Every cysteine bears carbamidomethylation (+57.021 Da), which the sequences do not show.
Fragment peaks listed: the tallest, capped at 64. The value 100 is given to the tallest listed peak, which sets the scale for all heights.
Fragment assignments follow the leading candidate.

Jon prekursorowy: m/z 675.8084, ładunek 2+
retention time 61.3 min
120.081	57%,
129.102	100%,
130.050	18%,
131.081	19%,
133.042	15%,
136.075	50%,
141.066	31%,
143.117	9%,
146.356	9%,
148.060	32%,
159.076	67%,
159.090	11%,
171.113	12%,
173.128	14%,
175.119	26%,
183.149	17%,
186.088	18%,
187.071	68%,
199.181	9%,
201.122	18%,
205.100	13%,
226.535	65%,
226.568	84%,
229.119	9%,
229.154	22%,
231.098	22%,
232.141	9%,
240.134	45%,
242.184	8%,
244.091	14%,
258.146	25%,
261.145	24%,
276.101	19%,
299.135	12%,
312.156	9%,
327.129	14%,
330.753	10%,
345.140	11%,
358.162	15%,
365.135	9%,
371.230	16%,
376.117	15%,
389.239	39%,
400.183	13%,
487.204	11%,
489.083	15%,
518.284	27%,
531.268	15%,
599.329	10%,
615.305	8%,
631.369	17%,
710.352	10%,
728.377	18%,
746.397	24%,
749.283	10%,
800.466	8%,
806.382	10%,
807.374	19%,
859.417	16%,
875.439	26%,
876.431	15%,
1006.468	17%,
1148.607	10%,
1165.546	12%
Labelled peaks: 148.06 [y1 +E], 261.15 [y2 +L], 389.24 [y3 +K], 518.28 [y4 +E], 631.37 [y5 +I], 746.40 [y6 +D], 875.44 [y7 +E], 1006.47 [y8 +M], 187.07 [b2 +GE], 244.09 [b3 +G], 345.14 [b4 +T], 130.05 [y1-H2O], 371.23 [y3-H2O], 728.38 [y6-H2O], 327.13 [b4-H2O], 159.08 [a2], 358.16 [int(EDI)], 376.12 [int(MED)], 487.20 [int(EDIE)]
Sequence: GEGTMEDIEKLE (near certain)
Modified residues: none; Elemental formula: C55H91N13O24S; Calculated monoisotopic mass: 1349.6021 Da; Mass error: +0.1 ppm; Explained intensity: 33%; Protein's organism: Fervidobacterium changbaicum; Specificity: one end was not made by the enzyme; Stretches of unproven order: G1-E2

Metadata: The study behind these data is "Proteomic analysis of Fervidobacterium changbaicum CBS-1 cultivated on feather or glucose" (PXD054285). The sample is from Fervidobacterium changbaicum. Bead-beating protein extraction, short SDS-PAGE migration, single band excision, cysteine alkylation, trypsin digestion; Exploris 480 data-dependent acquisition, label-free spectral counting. Sample conditions: strain: CBS-1; genome: CP026721. Protease: trypsin. The spectra were recorded on Orbitrap Exploris 480.